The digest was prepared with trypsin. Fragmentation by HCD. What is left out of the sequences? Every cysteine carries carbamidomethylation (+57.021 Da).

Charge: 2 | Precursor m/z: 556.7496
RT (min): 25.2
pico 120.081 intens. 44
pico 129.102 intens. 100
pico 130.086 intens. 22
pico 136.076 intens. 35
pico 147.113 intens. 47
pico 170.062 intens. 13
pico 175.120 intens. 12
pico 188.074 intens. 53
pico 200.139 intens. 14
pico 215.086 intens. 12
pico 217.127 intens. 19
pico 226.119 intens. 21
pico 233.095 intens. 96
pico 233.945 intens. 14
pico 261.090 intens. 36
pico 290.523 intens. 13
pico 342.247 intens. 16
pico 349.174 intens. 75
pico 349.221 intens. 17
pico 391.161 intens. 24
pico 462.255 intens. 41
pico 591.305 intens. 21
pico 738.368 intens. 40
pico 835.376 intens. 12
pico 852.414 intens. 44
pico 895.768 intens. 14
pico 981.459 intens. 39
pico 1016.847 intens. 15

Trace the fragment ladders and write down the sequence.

The precursor ion at m/z 556.7496 carries charge 2+, so its neutral mass is 1111.485 Da.

y ladder as read from the C-terminus, with water plus a proton (19.018) as the base:
y1 147.113: +128.095 = K
y3 349.174: +202.061 = a gap, perhaps A + M, or D + S
y4 462.255: +113.081 = L/I
y5 591.305: +129.050 = E
y6 738.368: +147.063 = F
y7 852.414: +114.046 = N
y8 981.459: +129.045 = E
MH+ minus the last y ion: 131.03 = M

These singly charged ions give only part of the sequence: MENFEL{202.061}K. Read L as L or I.

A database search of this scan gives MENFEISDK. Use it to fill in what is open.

The gap of 202.061 is SD, calculated 202.059.
Its calculated mass is 1111.486 Da, and the precursor gives 1111.485.

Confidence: 0.99
Peak identities: y1 = 147.113; y3 = 349.174; y4 = 462.255; y5 = 591.305; y6 = 738.368; y7 = 852.414; y8 = 981.459; b2 = 261.090; y1-H2O = 129.102; y1-NH3 = 130.086; y7-NH3 = 835.376; a2 = 233.095; internal-ENF = 391.161; Imm-F = 120.081